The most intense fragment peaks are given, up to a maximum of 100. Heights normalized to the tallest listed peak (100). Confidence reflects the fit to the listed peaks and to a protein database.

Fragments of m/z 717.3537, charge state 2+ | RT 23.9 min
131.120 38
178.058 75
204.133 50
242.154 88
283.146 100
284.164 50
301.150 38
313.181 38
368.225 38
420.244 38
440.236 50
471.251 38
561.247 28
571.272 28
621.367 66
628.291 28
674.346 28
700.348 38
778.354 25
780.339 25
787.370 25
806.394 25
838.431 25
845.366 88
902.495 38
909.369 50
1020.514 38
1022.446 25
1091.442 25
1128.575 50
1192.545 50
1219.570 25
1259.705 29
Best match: IQAVLEDQSQM[Oxidation]R - very likely, 90%
Elemental formula: C58H100N18O22S | Calculated monoisotopic mass: 1432.6980 Da | Precursor error: -3.6 ppm | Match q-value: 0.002 | From protein: Telomerase-binding protein EST1A (Smg6, P61406) | Location: 1225-1236 | Protein's organism: Mus musculus | Precursor neutral mass: 1432.693 Da | Order taken from the database: I1-Q2, D7-R12
Assignments: 780.339 [y6], 909.369 [y7 +E], 1022.446 [y8 +L], 1192.545 [y10 +AV], 242.154 [b2 +IQ], 313.181 [b3 +A], 845.366 [y7-CH4SO]

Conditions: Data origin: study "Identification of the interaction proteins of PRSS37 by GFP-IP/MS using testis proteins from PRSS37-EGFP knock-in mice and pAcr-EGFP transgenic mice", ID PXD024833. The sample comes from Mus musculus. Sample conditions: material: testis; genotype: PRSS37-EGFP knock-in heterozygous; extract: anti-GFP immunoprecipitation. Cleaved with trypsin. Mass spectrometer used: TripleTOF 5600.